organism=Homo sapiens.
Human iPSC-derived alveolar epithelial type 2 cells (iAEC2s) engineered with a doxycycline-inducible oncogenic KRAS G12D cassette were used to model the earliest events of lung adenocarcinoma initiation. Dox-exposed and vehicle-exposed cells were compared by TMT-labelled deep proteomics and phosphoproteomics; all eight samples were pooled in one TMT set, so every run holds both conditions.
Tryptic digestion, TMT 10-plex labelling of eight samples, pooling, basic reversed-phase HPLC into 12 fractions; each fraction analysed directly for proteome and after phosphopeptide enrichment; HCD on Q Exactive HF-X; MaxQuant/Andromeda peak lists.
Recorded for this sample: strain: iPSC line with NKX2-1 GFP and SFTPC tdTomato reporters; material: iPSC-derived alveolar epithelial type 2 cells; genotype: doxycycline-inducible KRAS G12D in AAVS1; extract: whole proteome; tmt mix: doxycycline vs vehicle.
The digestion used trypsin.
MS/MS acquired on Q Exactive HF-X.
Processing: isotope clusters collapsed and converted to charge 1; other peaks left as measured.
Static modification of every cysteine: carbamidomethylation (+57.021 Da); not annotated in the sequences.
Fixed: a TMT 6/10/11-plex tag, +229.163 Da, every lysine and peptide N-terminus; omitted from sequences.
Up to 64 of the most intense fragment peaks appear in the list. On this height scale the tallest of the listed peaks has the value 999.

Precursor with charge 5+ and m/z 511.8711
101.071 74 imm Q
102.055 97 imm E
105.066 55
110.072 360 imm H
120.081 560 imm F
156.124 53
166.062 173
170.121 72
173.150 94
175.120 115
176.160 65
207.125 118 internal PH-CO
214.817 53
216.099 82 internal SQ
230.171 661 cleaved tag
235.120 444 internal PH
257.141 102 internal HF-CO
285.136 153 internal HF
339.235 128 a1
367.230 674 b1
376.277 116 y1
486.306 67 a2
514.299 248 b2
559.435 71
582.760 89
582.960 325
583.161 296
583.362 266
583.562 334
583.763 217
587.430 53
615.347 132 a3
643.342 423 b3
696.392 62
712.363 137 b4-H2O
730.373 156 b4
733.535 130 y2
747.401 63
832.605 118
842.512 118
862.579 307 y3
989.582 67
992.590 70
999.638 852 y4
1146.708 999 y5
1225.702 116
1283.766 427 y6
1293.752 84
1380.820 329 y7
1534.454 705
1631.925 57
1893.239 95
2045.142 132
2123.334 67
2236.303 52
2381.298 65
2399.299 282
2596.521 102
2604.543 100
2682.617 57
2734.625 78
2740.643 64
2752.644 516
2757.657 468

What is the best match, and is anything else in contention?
{"HFESQSDDPHFHEKK": "firm, 99%"}

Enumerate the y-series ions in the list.
y1, y2, y3, y4, y5, y6 and y7.

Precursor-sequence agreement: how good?
The deviation from the calculated m/z of 511.8707 is +0.7 ppm.

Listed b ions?
b1, b2, b3 and b4.

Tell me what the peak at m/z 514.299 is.
The signal at m/z 514.299 is annotated b2: the first 2 residues (HF), charge 1+.